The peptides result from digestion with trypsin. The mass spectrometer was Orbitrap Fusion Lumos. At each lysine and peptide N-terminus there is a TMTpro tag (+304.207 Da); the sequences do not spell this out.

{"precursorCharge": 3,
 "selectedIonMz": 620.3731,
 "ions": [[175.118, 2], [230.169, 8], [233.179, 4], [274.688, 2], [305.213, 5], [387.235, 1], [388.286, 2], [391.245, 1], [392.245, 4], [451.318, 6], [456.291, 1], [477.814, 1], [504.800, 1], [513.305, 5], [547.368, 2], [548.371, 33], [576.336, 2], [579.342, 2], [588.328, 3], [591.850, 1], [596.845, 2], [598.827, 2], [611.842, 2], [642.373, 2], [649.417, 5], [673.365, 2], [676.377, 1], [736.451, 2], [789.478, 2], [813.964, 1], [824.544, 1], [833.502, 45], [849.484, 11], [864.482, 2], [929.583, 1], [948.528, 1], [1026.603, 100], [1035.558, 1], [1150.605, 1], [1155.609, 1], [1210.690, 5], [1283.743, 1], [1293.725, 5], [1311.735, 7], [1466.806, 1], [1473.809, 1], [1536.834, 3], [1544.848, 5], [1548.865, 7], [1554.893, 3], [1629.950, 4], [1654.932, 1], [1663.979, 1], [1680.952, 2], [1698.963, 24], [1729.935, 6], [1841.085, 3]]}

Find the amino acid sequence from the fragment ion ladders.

Neutral mass 1858.097 Da (precursor m/z 620.3731, 3+).

y ladder, read from the C-terminal end, beginning with water plus a proton (19.018):
y1 451.318: +432.300 = K(+304.21)
y2 548.371: +97.053 = P
y3 649.417: +101.046 = T
y4 736.451: +87.034 = S
y5 833.502: +97.051 = P
y6 948.528: +115.026 = D
y7 1035.558: +87.030 = S
Beyond the last y ion, up to the whole peptide (MH+): 823.55 = possibly K(+304.21) + S, after taking off the terminal +304.21

The b series goes from the N-terminus, and its starting value is a proton (1.007):
b1 392.245: +391.238 = S with the terminal +304.21
b2 824.544: +432.299 = K(+304.21)
b4 1026.603: +202.059 = possibly A + M, or C + V, or D + S
b6 1210.690: +184.087 = possibly P + S
b7 1311.735: +101.045 = T
What is left from the last b ion to MH+ less water: 529.36 = possibly K(+304.21) + P

Matched to SKSDPSTPK, 1858.098 Da calc.

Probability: 0.99
Interpreted peaks:
ion	m/z
y2(2+)	274.688
tag ion	305.213
b1	392.245
y1	451.318
b3(2+)	456.291
b4-18(2+)	504.800
y2	548.371
b6-18(2+)	596.845
y3	649.417
y4	736.451
b2	824.544
y5	833.502
y6	948.528
b4	1026.603
y7	1035.558
b6	1210.690
a7	1283.743
b7-18	1293.725
b7	1311.735